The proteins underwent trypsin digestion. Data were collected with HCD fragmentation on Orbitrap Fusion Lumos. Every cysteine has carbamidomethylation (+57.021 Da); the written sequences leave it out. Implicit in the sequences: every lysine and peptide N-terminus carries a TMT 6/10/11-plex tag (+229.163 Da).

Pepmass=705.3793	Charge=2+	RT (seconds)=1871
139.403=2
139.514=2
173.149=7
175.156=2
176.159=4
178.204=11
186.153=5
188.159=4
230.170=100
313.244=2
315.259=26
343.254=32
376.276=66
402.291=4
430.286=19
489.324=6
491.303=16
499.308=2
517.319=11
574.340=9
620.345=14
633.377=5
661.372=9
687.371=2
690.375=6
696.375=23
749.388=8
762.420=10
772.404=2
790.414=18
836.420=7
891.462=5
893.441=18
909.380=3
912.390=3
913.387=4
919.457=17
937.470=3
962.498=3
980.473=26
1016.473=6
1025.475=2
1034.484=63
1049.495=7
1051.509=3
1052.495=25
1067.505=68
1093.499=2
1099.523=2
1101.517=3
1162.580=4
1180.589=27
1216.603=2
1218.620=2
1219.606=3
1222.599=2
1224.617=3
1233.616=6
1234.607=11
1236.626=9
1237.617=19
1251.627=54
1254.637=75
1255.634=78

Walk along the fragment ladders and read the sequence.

The neutral mass calculated from the precursor m/z 705.3793 and charge 2+ is 1408.744 Da.

y series, C-terminal end first, starting from the mass of water plus a proton (19.018):
y1 376.276: +357.258 = K(+229.16)
y2 491.303: +115.027 = D
y3 620.345: +129.042 = E
y4 749.388: +129.043 = E
y5 836.420: +87.032 = S
y6 893.441: +57.021 = G
y7 980.473: +87.032 = S
y8 1067.505: +87.032 = S
Delta mass, final y ion to intact peptide (MH+): 342.25 = L/I with the terminal +229.16

b-ion series, N-terminus onward, starting at 1.007 (a proton):
b1 343.254: +342.247 = L/I with the terminal +229.16
b2 430.286: +87.032 = S
b3 517.319: +87.033 = S
b4 574.340: +57.021 = G
b5 661.372: +87.032 = S
b6 790.414: +129.042 = E
b7 919.457: +129.043 = E
b8 1034.484: +115.027 = D
Spacing between the final b ion and MH+ minus water: 357.26 = K(+229.16)

The peptide matched here is LSSGSEEDK; its mass is calculated as 1408.745 Da. The mass differences alone cannot distinguish L from I.

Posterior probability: 99%
Assigned peaks: tag ion (230.17), a1 (315.26), b1 (343.25), y1 (376.28), a2 (402.29), b2 (430.29), a3 (489.32), y2 (491.30), b3-H2O (499.31), b3 (517.32), b4 (574.34), y3 (620.35), a5 (633.38), b5 (661.37), parent-H2O 2+ (696.38), y4 (749.39), a6 (762.42), b6-H2O (772.40), b6 (790.41), y5 (836.42), a7 (891.46), y6 (893.44), b7 (919.46), y7 (980.47), b8-H2O (1016.47), b8 (1034.48), y8-H2O (1049.50), y8 (1067.51)